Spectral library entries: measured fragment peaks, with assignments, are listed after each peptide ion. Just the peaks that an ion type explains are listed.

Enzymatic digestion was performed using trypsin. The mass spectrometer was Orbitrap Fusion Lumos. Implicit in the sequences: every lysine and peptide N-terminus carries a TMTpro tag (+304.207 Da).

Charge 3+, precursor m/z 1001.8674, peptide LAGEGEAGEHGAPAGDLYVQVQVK
```
	110.071[16.5] <imm. H>
	305.214[11.7] <intact tag>
	341.146[9.1] <internal PAGD>
	390.302[8.0] <a1>
	418.297[30.5] <b1>
	451.318[58.9] <y1>
	489.337[11.0] <b2>
	550.387[36.2] <y2>
	628.313[37.7] <b10^2>
	656.824[90.6] <b11^2>
	675.396[12.2] <b4>
	678.443[51.5] <y3>
	692.342[100.0] <b12^2>
	732.414[9.7] <b5>
	740.873[10.6] <b13^2>
	776.384[8.7] <b14^2>
	776.887[14.3] <b14^2 isotope>
	777.513[37.2] <y4>
	861.459[13.2] <b6>
	862.410[46.6] <b16^2>
	888.543[8.2] <y5-NH3>
	905.567[34.0] <y5>
	918.955[25.4] <b17^2>
	932.500[18.3] <b7>
	943.517[11.5] <y15^2>
	989.519[13.9] <b8>
	1004.633[28.9] <y6>
	1050.018[14.3] <b19^2>
	1114.047[12.8] <b20^2>
	1118.560[53.4] <b9>
	1167.704[12.7] <y7>
	1168.710[14.1] <y7 isotope>
	1255.618[12.4] <b10>
	1294.617[6.8] <b11-H2O>
	1312.635[13.0] <b11>
	1383.682[30.5] <b12>
	1620.930[16.8] <y12>
```
Est. probability: 0.99

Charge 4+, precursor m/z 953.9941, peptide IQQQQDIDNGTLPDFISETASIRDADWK
```
	213.087[8.3] <internal PD>
	244.092[5.0] <internal QD>
	287.099[2.6] <internal DNG>
	305.215[2.9] <intact tag>
	360.155[12.1] <internal PDF>
	390.304[4.3] <a1>
	418.298[27.3] <b1>
	451.319[5.4] <y1>
	473.238[4.5] <internal LPDF>
	546.356[36.6] <b2>
	637.399[24.8] <y2>
	646.420[3.0] <a3>
	674.414[26.5] <b3>
	683.378[3.2] <y9^2>
	719.041[3.2] <y16^3>
	733.899[9.4] <y10^2>
	774.481[3.5] <a4>
	798.424[7.0] <y11^2>
	802.473[25.8] <b4>
	823.461[4.7] <y4>
	833.430[2.6] <y12-NH3^2>
	841.936[24.0] <y12^2>
	898.478[11.4] <y13^2>
	913.512[3.7] <b5-NH3>
	930.531[14.6] <b5>
	972.012[18.5] <y14^2>
	1029.525[10.7] <y15^2>
	1045.559[22.5] <b6>
	1069.045[5.2] <y16-H2O^2>
	1077.556[5.3] <y6-NH3>
	1078.052[100.0] <y16^2>
	1134.594[14.6] <y17^2>
	1158.642[12.8] <b7>
	1185.124[3.4] <y18^2>
	1213.632[7.4] <y19^2>
	1270.658[4.6] <y20^2>
	1273.673[8.2] <b8>
	1319.657[4.9] <y21-NH3^2>
	1328.166[4.5] <y21^2>
	1328.663[9.9] <y21^2 isotope>
```
Est. probability: 0.99